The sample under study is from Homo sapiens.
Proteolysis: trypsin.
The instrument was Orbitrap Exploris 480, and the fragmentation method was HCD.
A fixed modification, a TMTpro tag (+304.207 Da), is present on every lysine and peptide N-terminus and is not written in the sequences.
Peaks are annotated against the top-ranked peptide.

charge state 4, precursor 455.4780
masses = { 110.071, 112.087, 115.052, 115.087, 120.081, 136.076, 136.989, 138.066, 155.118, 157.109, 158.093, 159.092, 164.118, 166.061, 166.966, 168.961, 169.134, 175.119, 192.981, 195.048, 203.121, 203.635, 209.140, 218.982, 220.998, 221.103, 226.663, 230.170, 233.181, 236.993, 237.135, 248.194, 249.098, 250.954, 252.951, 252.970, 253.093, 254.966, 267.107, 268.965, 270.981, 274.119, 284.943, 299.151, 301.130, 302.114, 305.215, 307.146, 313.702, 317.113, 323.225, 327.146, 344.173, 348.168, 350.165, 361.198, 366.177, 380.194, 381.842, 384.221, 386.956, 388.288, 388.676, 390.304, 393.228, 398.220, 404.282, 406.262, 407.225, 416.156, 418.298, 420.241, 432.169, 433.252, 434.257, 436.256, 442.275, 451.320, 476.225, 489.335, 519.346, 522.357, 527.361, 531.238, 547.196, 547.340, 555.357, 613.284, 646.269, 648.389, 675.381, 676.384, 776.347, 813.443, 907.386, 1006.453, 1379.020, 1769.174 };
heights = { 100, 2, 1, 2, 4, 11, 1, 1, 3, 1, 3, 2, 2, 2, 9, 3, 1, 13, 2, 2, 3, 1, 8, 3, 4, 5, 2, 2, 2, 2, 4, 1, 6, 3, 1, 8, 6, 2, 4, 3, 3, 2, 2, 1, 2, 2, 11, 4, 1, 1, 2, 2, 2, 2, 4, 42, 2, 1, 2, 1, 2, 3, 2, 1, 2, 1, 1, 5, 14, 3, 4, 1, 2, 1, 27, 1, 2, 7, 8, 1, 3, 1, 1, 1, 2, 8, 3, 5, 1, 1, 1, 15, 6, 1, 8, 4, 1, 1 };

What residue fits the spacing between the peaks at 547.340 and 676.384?
Difference 129.044, in line with glutamate (E) (residue mass 129.043).

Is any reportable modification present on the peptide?
Negative.

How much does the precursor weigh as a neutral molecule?
Neutral mass = 4 × (m/z − 1.00728) = 1817.883 Da.

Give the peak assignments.
110.07: imm(H), 112.09: imm(R-NH3), 136.08: imm(Y), 157.11: y1-H2O, 158.09: y1-NH3, 159.09: imm(W), 175.12: y1, 209.14: internal HV-CO, 237.14: internal HV, 249.10: internal EH-H2O, 253.09: internal HD, 267.11: internal EH, 274.12: internal DW-CO, 301.13: internal YH, 302.11: internal DW, 305.22: cleaved tag, 307.15: y4++, 344.17: y2-NH3, 348.17: internal EHV-H2O, 361.20: y2, 366.18: internal EHV, 380.19: internal IEH, 381.84: y8+++, 388.68: y5++, 398.22: b4-H2O++, 406.26: a1, 407.23: b4++, 416.16: internal YHD, 432.17: internal MYH, 434.26: b1, 476.23: y3, 519.35: a2, 531.24: internal HVMY, 547.20: internal MYHD, 547.34: b2, 613.28: y4, 648.39: a3, 676.38: b3, 776.35: y5, 813.44: b4, 907.39: y6, 1006.45: y7

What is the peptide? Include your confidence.
EIEHVMYHDWR 99%

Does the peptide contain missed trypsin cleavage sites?
No missed cleavages.

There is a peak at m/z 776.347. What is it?
The peak at m/z 776.347 comes from y5, that is, the last 5 residues (YHDWR), charge 1+.

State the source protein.
Small ribosomal subunit protein mS34 (MRPS34, P82930), residues 130 to 140.